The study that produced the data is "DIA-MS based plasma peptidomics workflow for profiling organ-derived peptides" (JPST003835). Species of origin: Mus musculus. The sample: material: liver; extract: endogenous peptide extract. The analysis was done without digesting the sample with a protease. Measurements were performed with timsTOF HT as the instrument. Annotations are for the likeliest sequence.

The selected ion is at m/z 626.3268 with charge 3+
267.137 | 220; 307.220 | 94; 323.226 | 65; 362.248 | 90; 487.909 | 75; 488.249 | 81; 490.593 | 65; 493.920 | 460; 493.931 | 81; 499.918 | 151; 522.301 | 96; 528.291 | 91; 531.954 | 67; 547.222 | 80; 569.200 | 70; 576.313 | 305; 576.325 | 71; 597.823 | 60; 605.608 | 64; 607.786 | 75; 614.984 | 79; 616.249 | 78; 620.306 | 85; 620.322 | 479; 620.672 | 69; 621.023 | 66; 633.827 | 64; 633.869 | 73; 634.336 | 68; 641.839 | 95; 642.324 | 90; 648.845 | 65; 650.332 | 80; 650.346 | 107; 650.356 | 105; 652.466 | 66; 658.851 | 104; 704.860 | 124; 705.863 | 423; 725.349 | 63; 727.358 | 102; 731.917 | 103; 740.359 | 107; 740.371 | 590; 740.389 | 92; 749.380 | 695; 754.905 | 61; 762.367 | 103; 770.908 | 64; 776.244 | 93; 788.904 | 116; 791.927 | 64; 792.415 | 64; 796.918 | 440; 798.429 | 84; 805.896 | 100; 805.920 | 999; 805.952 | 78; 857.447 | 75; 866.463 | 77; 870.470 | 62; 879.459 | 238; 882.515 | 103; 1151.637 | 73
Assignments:
- y2, 267.14
- b8, 882.52
- b11, 1151.64
- b11++, 576.31
- b12++, 641.84
- b13++, 705.86
- b14++, 749.38
- b15++, 805.92
- b16++, 879.46
- b14-H2O++, 740.37
- b15-H2O++, 796.92
- precursor-H2O+++, 620.32
Putative peptide: ALVKRQADGPDMQSLFT
Posterior probability: 0.90
Modifications: none | Precursor error: +3.9 ppm | Intensity explained: 50% | Bonds covered: 7 of 16 | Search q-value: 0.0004 | Source protein: Apolipoprotein A-II (Apoa2, P09813) | Protein positions: 19-35 | Observed mass: 1875.959 Da | Order taken from the database: A1-D8, G9-D11